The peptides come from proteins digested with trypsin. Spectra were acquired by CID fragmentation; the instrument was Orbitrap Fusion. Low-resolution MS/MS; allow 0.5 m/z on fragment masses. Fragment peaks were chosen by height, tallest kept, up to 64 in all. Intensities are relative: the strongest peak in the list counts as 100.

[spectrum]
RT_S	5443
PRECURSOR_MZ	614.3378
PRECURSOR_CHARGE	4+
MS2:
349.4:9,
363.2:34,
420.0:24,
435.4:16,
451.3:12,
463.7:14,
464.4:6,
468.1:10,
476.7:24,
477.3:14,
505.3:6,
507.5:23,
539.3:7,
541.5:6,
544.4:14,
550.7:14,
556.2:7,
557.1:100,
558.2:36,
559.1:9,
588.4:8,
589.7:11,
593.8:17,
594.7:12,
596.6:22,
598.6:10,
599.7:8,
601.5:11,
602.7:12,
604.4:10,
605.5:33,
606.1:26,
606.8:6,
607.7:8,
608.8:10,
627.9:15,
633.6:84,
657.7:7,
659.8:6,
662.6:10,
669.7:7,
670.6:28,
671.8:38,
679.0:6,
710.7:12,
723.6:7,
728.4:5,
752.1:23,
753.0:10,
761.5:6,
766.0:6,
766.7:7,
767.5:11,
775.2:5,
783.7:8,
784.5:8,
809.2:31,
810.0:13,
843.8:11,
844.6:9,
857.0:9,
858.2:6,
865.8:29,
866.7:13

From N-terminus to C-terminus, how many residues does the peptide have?
It contains 17 residues.

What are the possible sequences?
(tmtpro)-DHPALNYNIVSGPPSHK(tmtpro), probability 99%

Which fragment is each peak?
b4++ (363.2); b1 or b5++ (420.0); y5++ (435.4); y1 (451.3); b6++ (476.7); b2 (557.1); b2 13C (558.2); y2 (588.4); y15+++ (633.6); y10++ (670.6); b9++ (671.8); y11++ (752.1); y12++ (809.2)

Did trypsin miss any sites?
Zero missed sites.

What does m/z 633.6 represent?
Identity of m/z 633.6: y15+++ - the last 15 residues (PALNYNIVSGPPSHK), charge 3+.